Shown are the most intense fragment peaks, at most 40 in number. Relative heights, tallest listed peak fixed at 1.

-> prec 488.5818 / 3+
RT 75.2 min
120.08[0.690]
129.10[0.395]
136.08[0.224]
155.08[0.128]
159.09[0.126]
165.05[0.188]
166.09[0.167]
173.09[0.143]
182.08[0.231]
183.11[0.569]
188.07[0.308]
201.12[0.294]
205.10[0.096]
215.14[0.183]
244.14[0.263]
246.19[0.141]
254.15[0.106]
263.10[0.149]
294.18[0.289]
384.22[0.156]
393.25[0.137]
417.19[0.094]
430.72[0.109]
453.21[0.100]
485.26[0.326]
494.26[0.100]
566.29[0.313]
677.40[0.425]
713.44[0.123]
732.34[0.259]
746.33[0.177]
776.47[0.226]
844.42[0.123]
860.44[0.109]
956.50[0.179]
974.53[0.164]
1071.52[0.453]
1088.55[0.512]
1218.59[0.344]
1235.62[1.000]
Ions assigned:
mz,ion
120.08,immonium F
159.09,immonium W
201.12,a2
205.10,y1
263.10,internal FD
430.72,y6(2+)
566.29,b9(2+)
732.34,y5
860.44,y6
956.50,y7-NH3
1071.52,y8-NH3
1088.55,y8
1218.59,y9-NH3
1235.62,y9
Best match: EVFDLKERNQW
Confidence in the match: near certain, 99%
Other candidates: none
PTMs: none
Chemical formula: C66H98N18O20
Theoretical neutral mass: 1462.7205 Da
Mass error: +2.1 ppm
Intensity explained: 46%
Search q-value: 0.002
Organism: Homo sapiens
Precursor neutral mass: 1462.724 Da

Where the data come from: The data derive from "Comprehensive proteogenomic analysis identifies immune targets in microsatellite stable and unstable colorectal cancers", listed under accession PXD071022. The sample comes from Homo sapiens. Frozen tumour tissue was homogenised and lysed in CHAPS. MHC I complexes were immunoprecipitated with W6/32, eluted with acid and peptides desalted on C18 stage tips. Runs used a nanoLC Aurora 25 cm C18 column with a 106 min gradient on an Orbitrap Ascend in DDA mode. Recorded for this sample: material: primary tumor tissue (large intestine); clinical group: colorectal adenocarcinoma; extract: HLA class I peptides (W6/32 immunoprecipitation). Proteolytic digestion was not part of the sample preparation. Spectra from Orbitrap Ascend.